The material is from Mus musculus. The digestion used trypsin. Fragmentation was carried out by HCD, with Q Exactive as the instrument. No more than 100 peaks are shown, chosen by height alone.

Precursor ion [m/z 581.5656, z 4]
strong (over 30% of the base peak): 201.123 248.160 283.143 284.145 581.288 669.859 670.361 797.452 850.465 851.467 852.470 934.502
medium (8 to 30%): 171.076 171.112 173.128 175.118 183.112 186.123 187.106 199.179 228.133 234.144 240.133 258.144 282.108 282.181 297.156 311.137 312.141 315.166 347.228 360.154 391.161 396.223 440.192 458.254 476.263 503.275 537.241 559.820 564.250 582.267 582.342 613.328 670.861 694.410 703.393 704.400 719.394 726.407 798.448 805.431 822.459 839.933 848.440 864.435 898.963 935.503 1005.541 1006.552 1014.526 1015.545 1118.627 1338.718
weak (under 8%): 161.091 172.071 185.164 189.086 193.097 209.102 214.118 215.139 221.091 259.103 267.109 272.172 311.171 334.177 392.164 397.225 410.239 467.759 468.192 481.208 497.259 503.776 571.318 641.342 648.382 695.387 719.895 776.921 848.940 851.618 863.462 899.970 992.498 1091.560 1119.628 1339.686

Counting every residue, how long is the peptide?
Its length is 23 residues.

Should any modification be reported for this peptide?
Yes, it is modified: deamidation on Q20.

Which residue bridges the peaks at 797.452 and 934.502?
The residue mass of histidine (H) is 137.059, which matches the gap of 137.050.

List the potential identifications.
ISVAGVTSGNVGYLAHAIHQ[+0.9840]VTK
How sure: near certain, 98%

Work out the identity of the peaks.
173.128 a(2)
183.112 b(2)-H2O
201.123 b(2)
228.133 internal VAG
240.133 internal SVA-H2O
248.160 y(2)
258.144 internal SVA
259.103 internal SGN
282.181 b(3)-H2O
315.166 internal SVAG
334.177 internal GYL
347.228 y(3)
410.239 b(5)-H2O
458.254 y(4)-H2O
467.759 y(8)^2
476.263 y(4)
503.275 y(9)^2
503.776 y(9)^2 iso1
559.820 y(10)^2
613.328 y(5)
641.342 y(11)^2
669.859 y(12)^2
670.361 y(12)^2 iso1
670.861 y(12)^2 iso2
719.394 y(13)^2
719.895 y(13)^2 iso1
726.407 y(6)
797.452 y(7)
798.448 y(7) iso1
839.933 y(16)-NH3^2
848.440 y(16)^2
848.940 y(16)^2 iso1
898.963 y(17)^2
934.502 y(8)
935.503 y(8) iso1
1005.541 y(9)
1006.552 y(9) iso1
1118.627 y(10)
1119.628 y(10) iso1
1338.718 y(12)

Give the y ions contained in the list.
y2, y3, y4, y5, y6, y7, y8, y9, y10, y11, y12, y13, y16 and y17.